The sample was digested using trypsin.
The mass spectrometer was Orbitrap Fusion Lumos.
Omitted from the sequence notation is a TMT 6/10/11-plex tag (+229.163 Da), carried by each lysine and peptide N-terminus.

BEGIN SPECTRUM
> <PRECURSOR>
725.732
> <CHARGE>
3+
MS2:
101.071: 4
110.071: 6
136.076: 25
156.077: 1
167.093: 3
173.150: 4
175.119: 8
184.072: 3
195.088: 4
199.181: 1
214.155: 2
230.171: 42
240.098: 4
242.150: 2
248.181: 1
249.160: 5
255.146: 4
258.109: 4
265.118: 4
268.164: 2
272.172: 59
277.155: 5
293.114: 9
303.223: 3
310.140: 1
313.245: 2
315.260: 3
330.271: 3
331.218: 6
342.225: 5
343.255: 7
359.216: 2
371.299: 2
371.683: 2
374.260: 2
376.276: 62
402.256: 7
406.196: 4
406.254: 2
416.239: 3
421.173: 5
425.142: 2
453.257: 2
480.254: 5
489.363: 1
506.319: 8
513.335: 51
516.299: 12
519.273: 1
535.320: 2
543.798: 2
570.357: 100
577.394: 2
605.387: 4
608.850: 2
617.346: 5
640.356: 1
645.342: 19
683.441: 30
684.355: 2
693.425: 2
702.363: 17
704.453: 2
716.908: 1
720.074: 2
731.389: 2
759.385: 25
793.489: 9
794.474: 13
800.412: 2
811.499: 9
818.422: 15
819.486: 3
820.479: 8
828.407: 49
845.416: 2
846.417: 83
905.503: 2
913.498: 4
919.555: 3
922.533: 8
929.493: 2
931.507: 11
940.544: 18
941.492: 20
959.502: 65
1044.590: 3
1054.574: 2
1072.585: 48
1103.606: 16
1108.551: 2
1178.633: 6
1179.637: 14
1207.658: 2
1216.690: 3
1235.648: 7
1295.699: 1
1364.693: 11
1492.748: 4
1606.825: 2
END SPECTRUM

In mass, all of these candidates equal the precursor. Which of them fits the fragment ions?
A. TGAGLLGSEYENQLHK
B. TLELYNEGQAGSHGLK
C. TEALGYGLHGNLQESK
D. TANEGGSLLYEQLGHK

D, that is, TANEGGSLLYEQLGHK. b and y ions matched in the spectrum: 6 for A, 6 for B, 2 for C and 23 for D.

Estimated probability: 0.99
Interpreted peaks: imm. Q (101.071) | imm. H (110.071) | imm. Y (136.076) | internal-GH-28 (167.093) | internal-GH (195.088) | internal-QL-28 (214.155) | whole tag (230.171) | internal-EQ-18 (240.098) | internal-QL (242.150) | internal-LY-28 (249.160) | internal-EQ (258.109) | internal-YE-28 (265.118) | internal-LY (277.155) | internal-YE (293.114) | a1 (303.223) | b1 (331.218) | y4^2 (342.225) | a2 (374.260) | y1 (376.276) | b2 (402.256) | internal-LYE (406.196) | y5^2 (406.254) | internal-YEQ (421.173) | y2 (513.335) | b3 (516.299) | y7-17^2 (543.798) | y3 (570.357) | y8^2 (608.850) | a4 (617.346) | b4 (645.342) | y4 (683.441) | b5-18 (684.355) | b5 (702.363) | a6 (731.389) | b6 (759.385) | y5-17 (794.474) | y5 (811.499) | a7 (818.422) | b7-18 (828.407) | b7 (846.417) | y6-18 (922.533) | a8 (931.507) | y6 (940.544) | b8-18 (941.492) | b8 (959.502) | a9 (1044.590) | b9-18 (1054.574) | b9 (1072.585) | y7 (1103.606) | a10 (1207.658) | y8 (1216.690) | b10 (1235.648) | b11 (1364.693) | b12 (1492.748)